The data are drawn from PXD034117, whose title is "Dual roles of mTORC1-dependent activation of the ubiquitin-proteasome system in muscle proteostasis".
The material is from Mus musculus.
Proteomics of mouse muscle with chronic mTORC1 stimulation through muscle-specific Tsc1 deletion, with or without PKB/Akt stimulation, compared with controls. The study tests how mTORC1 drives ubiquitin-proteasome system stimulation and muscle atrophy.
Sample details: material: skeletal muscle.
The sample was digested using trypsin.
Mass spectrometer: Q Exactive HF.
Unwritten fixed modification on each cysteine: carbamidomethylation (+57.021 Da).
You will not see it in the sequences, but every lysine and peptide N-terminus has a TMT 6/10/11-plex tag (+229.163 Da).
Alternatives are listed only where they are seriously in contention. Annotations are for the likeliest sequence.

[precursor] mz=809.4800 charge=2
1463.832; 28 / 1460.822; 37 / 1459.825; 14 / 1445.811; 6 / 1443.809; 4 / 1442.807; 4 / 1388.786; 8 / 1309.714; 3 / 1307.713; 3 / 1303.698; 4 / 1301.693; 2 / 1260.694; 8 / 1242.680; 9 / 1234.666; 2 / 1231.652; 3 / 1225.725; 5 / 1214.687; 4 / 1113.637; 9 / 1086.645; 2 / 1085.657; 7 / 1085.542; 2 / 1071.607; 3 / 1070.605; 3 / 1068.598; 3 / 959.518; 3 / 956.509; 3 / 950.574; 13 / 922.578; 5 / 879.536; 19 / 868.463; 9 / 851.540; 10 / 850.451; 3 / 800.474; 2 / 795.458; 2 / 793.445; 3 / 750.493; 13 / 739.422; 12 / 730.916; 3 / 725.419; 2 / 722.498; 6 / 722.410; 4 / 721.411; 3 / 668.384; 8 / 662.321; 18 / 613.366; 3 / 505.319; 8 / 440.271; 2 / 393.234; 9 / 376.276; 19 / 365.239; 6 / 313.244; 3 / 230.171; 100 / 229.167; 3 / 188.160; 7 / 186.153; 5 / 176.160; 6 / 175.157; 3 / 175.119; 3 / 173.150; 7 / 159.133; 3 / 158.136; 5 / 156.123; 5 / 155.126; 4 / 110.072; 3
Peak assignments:
mz,ion
376.276,y1
505.319,y2
668.384,y3
739.422,y4
868.463,y5
1225.725,y6
613.366,y6++
393.234,b1
750.493,b2
879.536,b3
950.574,b4
1113.637,b5
1242.680,b6
721.411,y4-H2O
850.451,y5-H2O
365.239,a1
722.498,a2
851.540,a3
922.578,a4
1214.687,a6
800.474,p-H2O++
230.171,whole tag
Interpretation: YKEAYEK
P(correct): 99%
Other contenders: none
Modified residues: only the fixed ones
Formula: C67[13C]12H123N12[15N]3O20
Calculated mass: 1616.9382 Da
Error: +4.4 ppm
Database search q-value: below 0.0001
Protein match: Nebulin (Neb, A0A571BF58)
Species: Mus musculus
Order not fixed by the main ion series: none